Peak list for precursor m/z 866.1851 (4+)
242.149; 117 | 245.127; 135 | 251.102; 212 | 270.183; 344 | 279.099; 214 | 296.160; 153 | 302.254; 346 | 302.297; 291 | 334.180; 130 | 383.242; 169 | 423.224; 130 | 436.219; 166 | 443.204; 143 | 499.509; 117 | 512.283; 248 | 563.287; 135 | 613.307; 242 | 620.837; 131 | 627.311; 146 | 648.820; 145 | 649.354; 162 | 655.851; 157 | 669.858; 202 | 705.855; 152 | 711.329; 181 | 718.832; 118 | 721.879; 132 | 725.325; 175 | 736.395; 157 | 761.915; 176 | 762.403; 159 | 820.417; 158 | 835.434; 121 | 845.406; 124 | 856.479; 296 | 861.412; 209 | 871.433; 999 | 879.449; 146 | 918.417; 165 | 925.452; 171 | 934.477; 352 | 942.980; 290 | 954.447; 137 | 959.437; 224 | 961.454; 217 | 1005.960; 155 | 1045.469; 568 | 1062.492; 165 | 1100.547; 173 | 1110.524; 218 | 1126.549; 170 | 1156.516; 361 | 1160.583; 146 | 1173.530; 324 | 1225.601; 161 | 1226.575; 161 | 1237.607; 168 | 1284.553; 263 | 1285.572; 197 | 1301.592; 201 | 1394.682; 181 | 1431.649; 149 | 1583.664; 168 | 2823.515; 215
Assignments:
y7 871.43
y8 1045.47
y9-NH3 1156.52
b17-NH3++ 934.48
internal-GLV 270.18
y9 1173.53
b17++ 942.98
y10-NH3 1284.55
y4 512.28
b11++ 613.31
y18-NH3++ 1110.52
y15-H2O++ 961.45
b12++ 669.86
y10 1301.59
b14++ 761.92
internal-PFDEHV 725.33
b10 1126.55
y3 383.24
y7++ 436.22
b11 1225.60
y16++ 1005.96
y5 627.31
internal-PF 245.13
internal-LQ 242.15
Interpretation: DLGEEHFKGLVLIAFSQYLQQC(+71.04)PFDEHVK (low)
Measured neutral mass: 3460.711 Da

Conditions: Species: Ectocarpus siliculosus. Sample conditions: strain: Ec32; material: histones from isolated nuclei; extract: acid-extracted histones, SDS-PAGE gel band, protease digest. The digesting enzyme was trypsin. Instrument: Q Exactive HF-X (fragmentation by HCD).